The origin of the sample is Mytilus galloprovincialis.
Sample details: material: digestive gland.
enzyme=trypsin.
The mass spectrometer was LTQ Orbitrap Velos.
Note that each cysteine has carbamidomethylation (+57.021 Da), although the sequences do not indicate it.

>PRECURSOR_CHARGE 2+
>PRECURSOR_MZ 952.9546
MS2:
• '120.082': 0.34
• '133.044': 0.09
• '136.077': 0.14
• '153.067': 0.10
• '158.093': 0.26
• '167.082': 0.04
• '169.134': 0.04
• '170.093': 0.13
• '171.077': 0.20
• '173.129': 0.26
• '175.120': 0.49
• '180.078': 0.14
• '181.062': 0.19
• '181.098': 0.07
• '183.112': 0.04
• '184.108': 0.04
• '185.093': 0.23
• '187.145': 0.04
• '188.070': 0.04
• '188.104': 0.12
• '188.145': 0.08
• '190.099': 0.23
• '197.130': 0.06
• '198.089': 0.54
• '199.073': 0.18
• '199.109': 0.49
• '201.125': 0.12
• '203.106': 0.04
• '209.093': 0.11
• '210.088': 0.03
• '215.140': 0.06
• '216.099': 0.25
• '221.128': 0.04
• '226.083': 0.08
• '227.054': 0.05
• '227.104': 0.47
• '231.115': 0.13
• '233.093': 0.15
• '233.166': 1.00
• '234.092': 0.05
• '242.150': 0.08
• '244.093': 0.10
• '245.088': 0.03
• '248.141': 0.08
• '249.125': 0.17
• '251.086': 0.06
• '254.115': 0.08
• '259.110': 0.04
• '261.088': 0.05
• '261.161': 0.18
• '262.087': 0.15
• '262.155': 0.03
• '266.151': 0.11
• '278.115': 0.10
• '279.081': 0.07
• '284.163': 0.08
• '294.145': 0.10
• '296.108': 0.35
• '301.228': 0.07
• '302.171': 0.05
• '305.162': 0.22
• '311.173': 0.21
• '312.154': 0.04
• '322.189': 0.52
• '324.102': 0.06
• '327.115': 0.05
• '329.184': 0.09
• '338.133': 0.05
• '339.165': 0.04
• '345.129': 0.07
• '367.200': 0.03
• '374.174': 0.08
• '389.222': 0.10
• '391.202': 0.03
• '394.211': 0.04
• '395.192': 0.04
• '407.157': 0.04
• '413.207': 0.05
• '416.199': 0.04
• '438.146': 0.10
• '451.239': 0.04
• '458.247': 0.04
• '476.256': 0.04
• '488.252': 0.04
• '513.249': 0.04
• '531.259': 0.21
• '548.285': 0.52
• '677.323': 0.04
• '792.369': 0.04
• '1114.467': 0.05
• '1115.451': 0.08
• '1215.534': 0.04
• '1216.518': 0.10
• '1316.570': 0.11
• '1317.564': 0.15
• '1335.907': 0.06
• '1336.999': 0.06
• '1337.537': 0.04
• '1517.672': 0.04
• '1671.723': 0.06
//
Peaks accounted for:
  175.120 y1 +R
  322.189 y2 +F
  451.239 y3 +E
  548.285 y4 +P
  677.323 y5 +E
  1114.467 y8 +CYN
  1215.534 y9 +T
  1316.570 y10 +T
  261.161 b2 +FI
  389.222 b3 +Q
  476.256 b4 +S
  158.093 y1-NH3
  305.162 y2-NH3
  531.259 y4-NH3
  458.247 b4-H2O
  233.166 a2
  284.163 SLT-H2O internal
  302.171 SLT internal
  311.173 IQS-H2O internal
  329.184 IQS internal
  374.174 PEF internal
  407.157 YNE internal
  438.146 CYN internal
  120.082 immonium F
  133.044 immonium C(cam)
  136.077 immonium Y
  1317.564 y10 M+1
Call: FIQSLTTCYNEPEFR 99%
Elemental formula: C85H125N21O27S
Mass error: +9.0 ppm
Explained intensity: 41%